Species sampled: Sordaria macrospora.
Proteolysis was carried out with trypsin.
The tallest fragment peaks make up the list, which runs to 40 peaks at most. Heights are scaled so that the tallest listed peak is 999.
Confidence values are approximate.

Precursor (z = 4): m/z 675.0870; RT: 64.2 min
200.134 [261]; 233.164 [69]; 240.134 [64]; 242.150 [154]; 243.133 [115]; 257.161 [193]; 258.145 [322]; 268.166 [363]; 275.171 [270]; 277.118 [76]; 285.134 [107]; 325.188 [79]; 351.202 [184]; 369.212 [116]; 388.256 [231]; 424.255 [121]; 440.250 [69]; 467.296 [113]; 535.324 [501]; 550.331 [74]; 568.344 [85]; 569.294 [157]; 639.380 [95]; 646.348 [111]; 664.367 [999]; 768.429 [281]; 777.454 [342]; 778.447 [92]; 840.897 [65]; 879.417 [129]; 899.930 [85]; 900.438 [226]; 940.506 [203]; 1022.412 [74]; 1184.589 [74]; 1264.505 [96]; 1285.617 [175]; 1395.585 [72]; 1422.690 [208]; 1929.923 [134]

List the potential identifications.
AKPAVTAEMTQFHTDEYIEFLQK
Estimated confidence: 0.99

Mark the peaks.
242.15 = LQ internal, 243.13 = IE internal, 257.16 = y2-H2O, 258.15 = y2-NH3, 268.17 = y4^2, 275.17 = y2, 277.12 = EF internal, 285.13 = FH internal, 351.20 = b4-NH3, 369.21 = PAVT internal, 388.26 = y3, 440.25 = PAVTA internal, 467.30 = b5, 535.32 = y4, 550.33 = b6-H2O, 568.34 = b6, 569.29 = PAVTAE internal, 639.38 = b7, 646.35 = y5-H2O, 664.37 = y5, 768.43 = b8, 777.45 = y6, 840.90 = y13-NH3^2, 879.42 = b16^2, 899.93 = y14^2, 940.51 = y7, 1184.59 = y9, 1285.62 = y10, 1422.69 = y11, 1929.92 = y15

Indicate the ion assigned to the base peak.
m/z 664.367 represents y5, namely the last 5 residues (EFLQK), charge 1+.

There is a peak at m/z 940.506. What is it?
m/z 940.506 = y7; the last 7 residues (YIEFLQK), charge 1+.